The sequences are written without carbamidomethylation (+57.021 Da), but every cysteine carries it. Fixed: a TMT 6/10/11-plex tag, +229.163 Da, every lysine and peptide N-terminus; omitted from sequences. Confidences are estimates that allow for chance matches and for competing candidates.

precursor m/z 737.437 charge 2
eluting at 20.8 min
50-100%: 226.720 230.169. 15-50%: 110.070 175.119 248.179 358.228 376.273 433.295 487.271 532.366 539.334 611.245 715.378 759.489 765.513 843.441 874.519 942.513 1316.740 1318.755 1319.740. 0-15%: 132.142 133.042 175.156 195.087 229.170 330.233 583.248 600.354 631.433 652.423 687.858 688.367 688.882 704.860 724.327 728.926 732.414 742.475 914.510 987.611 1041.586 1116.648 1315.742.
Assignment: QELDQVVGK [0.99]
Monoisotopic mass: 1472.8604 Da
Explained intensity: 52%
Backbone bonds with an ion: 8 of 8
Observed mass: 1472.859 Da
Labelled peaks: 230.17 whole tag; 715.38 b4; 433.30 y2; 376.27 y1; 843.44 b5; 532.37 y3; 487.27 b2; 942.51 b6; 759.49 y5; 874.52 y6; 358.23 b1; 1041.59 b7; 600.35 b3; 631.43 y4; 987.61 y7; 1116.65 y8; 330.23 a1; 728.93 p-NH3(2+); 742.48 y5-NH3; 914.51 a6

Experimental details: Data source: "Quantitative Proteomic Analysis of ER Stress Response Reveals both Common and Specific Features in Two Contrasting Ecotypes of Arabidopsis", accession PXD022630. Sample: Arabidopsis thaliana. Experimental condition: material: whole seedlings. Enzyme: trypsin. The mass spectrometer used was Q Exactive, with HCD as the fragmentation method.